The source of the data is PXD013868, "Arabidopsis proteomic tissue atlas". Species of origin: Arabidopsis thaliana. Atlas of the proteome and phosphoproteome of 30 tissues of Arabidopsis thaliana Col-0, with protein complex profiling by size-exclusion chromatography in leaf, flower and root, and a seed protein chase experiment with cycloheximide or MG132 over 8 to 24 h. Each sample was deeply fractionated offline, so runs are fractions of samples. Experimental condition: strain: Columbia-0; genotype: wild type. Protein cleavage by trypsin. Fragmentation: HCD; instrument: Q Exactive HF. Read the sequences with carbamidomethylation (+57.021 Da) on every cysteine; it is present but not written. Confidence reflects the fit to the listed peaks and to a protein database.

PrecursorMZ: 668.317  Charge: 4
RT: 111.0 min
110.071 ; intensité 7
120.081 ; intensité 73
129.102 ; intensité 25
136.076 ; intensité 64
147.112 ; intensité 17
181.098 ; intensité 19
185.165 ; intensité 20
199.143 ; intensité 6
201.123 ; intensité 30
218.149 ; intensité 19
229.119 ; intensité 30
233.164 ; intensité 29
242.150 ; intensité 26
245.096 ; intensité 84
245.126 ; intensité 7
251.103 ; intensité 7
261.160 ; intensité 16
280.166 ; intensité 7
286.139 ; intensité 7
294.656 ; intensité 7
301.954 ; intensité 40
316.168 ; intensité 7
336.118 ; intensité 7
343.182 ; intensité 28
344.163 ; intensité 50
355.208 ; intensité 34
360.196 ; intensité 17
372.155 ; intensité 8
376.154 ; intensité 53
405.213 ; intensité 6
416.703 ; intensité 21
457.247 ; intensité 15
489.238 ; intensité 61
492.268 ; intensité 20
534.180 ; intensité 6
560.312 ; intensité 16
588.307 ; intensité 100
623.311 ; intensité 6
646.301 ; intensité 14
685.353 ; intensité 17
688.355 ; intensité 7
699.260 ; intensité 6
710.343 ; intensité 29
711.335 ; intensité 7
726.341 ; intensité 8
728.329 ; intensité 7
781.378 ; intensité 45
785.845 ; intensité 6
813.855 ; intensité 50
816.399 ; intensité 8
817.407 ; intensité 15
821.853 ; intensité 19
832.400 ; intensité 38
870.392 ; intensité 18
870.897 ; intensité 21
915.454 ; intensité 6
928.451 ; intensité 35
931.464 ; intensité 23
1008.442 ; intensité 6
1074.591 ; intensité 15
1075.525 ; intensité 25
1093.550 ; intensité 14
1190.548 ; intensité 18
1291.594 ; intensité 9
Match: VEM[+15.9949]IVPM[+15.9949]VIGDYTDFFASMHHAK, probability 99%
Modified residues: oxidation on M3 and oxidation on M7
Chemical formula: C120H180N28O35S3
Cleavages seen: 19 of 22
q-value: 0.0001
Observed mass: 2669.239 Da
Assignments: 147.112 y1, 218.149 y2, 355.208 y3, 492.268 y4, 623.311 y5, 710.343 y6, 781.378 y7, 928.451 y8, 1075.525 y9, 1190.548 y10, 1291.594 y11, 646.301 y11++, 813.855 y14++, 870.392 y15++, 229.119 b2, 376.154 b3, 489.238 b4, 588.307 b5, 685.353 b6, 832.400 b7, 931.464 b8, 129.102 y1-H2O, 201.123 a2, 560.312 a5, 245.096 internal PM[+15.9949], 286.139 internal IGD, 336.118 internal GDY, 344.163 internal VPM[+15.9949], 360.196 internal M[+15.9949]IV, 457.247 internal M[+15.9949]IVP, 110.071 immonium H, 120.081 immonium F, 136.076 immonium Y, 870.897 y15++ M+1